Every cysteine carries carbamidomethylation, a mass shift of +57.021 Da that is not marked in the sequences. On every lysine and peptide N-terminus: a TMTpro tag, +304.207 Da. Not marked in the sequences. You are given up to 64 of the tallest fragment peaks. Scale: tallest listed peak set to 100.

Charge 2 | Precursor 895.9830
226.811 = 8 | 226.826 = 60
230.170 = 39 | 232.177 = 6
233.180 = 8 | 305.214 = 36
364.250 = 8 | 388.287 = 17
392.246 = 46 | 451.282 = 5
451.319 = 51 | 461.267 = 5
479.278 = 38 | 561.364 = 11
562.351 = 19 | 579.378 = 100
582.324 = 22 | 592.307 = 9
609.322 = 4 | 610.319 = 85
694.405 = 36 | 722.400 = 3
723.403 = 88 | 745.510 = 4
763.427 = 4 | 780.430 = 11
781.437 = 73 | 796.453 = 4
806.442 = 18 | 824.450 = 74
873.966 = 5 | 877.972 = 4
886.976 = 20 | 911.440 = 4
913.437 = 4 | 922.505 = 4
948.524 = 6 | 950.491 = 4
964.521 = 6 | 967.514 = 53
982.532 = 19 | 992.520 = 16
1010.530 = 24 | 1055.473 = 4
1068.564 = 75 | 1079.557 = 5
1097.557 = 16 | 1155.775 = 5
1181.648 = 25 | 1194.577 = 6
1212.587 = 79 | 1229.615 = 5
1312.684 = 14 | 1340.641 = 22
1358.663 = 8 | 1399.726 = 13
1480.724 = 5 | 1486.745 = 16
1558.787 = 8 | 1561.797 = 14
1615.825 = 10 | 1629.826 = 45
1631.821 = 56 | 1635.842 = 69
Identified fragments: y1 +K (451.32), y2 +Q (579.38), y3 +D (694.41), y4 +S (781.44), y5 +W (967.51), y6 +T (1068.56), y7 +I (1181.65), y8 +M (1312.68), y9 +S (1399.73), b1 +S (392.25), b2 +S (479.28), b3 +M (610.32), b4 +I (723.40), b5 +T (824.45), b6 +W (1010.53), b7 +S (1097.56), b8 +D (1212.59), b9 +Q (1340.64), y2-H2O (561.36), y2-NH3 (562.35), y4-H2O (763.43), y5-NH3 (950.49), b2-H2O (461.27), b3-H2O (592.31), b5-H2O (806.44), b6-H2O (992.52), b7-H2O (1079.56), b8-H2O (1194.58), a1 (364.25), a2 (451.28), a3 (582.32), a5 (796.45), a6 (982.53), precursor-H2O²⁺ (886.98), tag ion (305.21)
Putative peptide: SSMITWSDQK
How sure: 0.99
Modified residues: only the fixed ones
Chemical formula: C66[13C]14H129N15[15N]4O24S
Calculated mass: 1789.9530 Da
Error: -0.8 ppm
Backbone bonds with an ion: 9 of 9
Protein match: Penicillin-binding protein activator LpoB (Bd0220, Q6MR79)
Location: 199-208
Protein's organism: Bdellovibrio bacteriovorus
Measured neutral mass: 1789.951 Da

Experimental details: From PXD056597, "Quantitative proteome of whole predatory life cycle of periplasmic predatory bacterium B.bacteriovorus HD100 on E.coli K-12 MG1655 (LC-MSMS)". Organism(s): Bdellovibrio bacteriovorus HD100. Experimental condition: strain: HD100 and K-12 MG1655; material: cell pellet; genotype: wild type; medium: Ca/HEPES buffer. enzyme=trypsin. The experiment used Orbitrap Fusion Lumos as its mass spectrometer.